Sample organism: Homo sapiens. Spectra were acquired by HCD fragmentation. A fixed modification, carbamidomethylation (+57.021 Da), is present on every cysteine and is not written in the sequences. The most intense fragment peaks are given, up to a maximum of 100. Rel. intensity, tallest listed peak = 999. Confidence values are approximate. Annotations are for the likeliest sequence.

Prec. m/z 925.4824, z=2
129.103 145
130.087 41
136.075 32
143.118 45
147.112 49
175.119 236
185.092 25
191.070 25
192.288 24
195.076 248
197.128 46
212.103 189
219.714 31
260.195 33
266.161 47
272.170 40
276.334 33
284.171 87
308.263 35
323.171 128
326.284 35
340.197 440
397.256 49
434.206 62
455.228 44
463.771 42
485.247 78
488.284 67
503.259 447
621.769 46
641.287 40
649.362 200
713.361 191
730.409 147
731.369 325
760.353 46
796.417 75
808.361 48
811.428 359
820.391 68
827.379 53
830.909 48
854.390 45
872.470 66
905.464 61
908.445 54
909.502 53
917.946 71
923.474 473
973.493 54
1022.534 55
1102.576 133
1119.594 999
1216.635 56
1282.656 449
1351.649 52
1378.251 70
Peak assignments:
129.103	y1-H2O
130.087	y1-NH3
136.075	imm Y
147.112	y1
197.128	internal-PV
212.103	internal-PN
266.161	y2-H2O
284.171	y2
340.197	internal-PNK
397.256	y3
488.284	internal-KYPV
503.259	y8-NH3^2
713.361	b6-H2O
731.369	b6
811.428	y13^2
905.464	y7-H2O
923.474	y7
1022.534	y8
1102.576	y9-NH3
1119.594	y9
1282.656	y10
Best hit: LDPNKYPVPENWLHK
Estimated confidence: 99%
Competing matches: none close
Monoisotopic mass: 1848.9523 Da
Error: -1.1 ppm
Explained intensity: 66%
Bond coverage: 8 of 14
From protein: Flap endonuclease 1 (FEN1, P39748)
Location: 263-277
Taxon: Homo sapiens
Observed mass: 1848.950 Da
Residues whose order the peaks leave open: L1-D2, P3-K5, P9-W12